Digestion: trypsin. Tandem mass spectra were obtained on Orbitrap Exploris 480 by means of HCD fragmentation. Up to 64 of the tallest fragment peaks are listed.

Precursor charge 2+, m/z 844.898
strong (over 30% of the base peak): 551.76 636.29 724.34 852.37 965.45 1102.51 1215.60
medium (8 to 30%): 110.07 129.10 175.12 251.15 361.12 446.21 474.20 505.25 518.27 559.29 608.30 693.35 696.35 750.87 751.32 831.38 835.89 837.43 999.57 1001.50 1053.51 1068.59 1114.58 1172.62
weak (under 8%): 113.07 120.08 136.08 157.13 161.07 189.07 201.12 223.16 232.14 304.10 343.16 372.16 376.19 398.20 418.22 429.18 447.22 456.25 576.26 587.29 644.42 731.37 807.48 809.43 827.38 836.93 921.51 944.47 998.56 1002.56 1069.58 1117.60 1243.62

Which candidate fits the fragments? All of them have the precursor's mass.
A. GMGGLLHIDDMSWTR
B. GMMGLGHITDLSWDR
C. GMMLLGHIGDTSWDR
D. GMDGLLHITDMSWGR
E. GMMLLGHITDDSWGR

Which one? D, GMDGLLHITDMSWGR. Matching the b and y ions to the spectrum gives 4 for A, 3 for B, 3 for C, 22 for D and 7 for E.

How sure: high
Explained peaks: y1 (175.12); y2 (232.14); y3 (418.22); y4 (505.25); y5 (636.29); y6 (751.32); y7 (852.37); y8 (965.45); y9 (1102.51); y9 2+ (551.76); y10 (1215.60); y10 2+ (608.30); y12 2+ (693.35); y13 2+ (750.87); b2 (189.07); b3 (304.10); b4 (361.12); b5 (474.20); b6 (587.29); b7 (724.34); b8 (837.43); b10 (1053.51); a2 (161.07); a5 (446.21); a6 (559.29); a7 (696.35); a8 (809.43); parent-H2O 2+ (835.89); LH-CO internal (223.16); LH internal (251.15); imm H (110.07)